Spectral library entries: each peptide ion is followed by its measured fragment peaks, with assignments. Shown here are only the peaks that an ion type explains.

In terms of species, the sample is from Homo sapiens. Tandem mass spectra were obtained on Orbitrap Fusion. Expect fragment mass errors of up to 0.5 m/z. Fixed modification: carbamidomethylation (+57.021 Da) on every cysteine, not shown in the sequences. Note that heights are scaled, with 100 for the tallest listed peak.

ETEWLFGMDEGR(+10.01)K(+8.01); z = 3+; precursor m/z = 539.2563
137.10  18% y1-H2O
155.12  14% y1
159.09  100% Imm-W
203.13  29% a2
213.09  19% b2-H2O
231.10  15% b2
342.13  9% b3-H2O
377.20  12% y6++
378.23  22% y3
405.80  41% y7++
479.37  55% y8++
507.33  36% y4
528.26  18% b4-H2O
535.95  18% y9++
622.36  46% y5
623.33  11% y5 isotope
753.40  19% y6
792.31  8% y7-H2O
810.42  92% y7
811.40  26% y7 isotope
939.47  7% y8-H2O
957.50  59% y8
958.47  26% y8 isotope
1070.52  14% y9
P(correct): 99%

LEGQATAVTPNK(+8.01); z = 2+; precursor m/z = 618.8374
137.11  87% y1-H2O
155.10  38% y1
215.16  68% a2
243.13  53% b2
252.15  23% y2-NH3
269.14  23% y2
366.18  100% y3
467.27  52% y4
610.07  22% p-H2O++
637.38  22% y6
738.40  41% y7
809.46  39% y8
810.45  25% y8 isotope
994.51  48% y10
995.47  28% y10 isotope
P(correct): 99%

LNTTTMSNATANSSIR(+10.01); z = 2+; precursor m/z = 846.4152
185.08  43% y1
228.12  48% b2
329.17  15% b3
385.25  15% y3
472.30  13% y4
513.29  10% b5-H2O
569.39  11% y5-NH3
586.28  29% y5
657.44  24% y6
731.38  36% b7-H2O
758.37  36% y7
759.34  14% y7 isotope
811.41  10% y8-H2O
829.42  40% y8
830.38  23% y8 isotope
943.49  32% y9
944.53  14% y9 isotope
1012.50  10% y10-H2O
1013.49  12% y10-NH3
1030.53  100% y10
1031.51  63% y10 isotope
1161.55  57% y11
1162.55  46% y11 isotope
1262.62  42% y12
1263.58  40% y12 isotope
1363.65  24% y13
1364.62  20% y13 isotope
1464.64  12% y14
1465.69  12% y14 isotope
P(correct): 99%